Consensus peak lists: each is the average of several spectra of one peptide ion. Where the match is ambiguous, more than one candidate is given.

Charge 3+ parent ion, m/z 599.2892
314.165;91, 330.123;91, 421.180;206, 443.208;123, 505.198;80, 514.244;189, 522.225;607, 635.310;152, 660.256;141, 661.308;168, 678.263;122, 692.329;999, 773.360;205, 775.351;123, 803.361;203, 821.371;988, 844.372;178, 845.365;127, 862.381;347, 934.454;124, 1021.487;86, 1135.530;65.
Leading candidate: ALEEAFNSLEGITC(cam)NK (very strong)
Modifications: carbamidomethylation on C14; Explained intensity: 91%; Order taken from the database: A1-E3, C14-K16
Fragment matches: y6+ at 692.329 | y7+ at 821.371 | y4+ at 522.225 | b8+ at 862.381 | y3+ at 421.180 | y7-H2O+ at 803.361 | b5+ at 514.244 | b8-H2O+ at 844.372 | b6+ at 661.308 | y5+ at 635.310 | b8-H2O+ isotope at 845.365 | y8+ at 934.454 | b4+ at 443.208 | b7+ at 775.351 | b3+ at 314.165 | int. EEA at 330.123 | y9+ at 1021.487 | y4-NH3+ at 505.198 | y10+ at 1135.530

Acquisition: The sample originates from Zea mays. The fragments were produced by CID.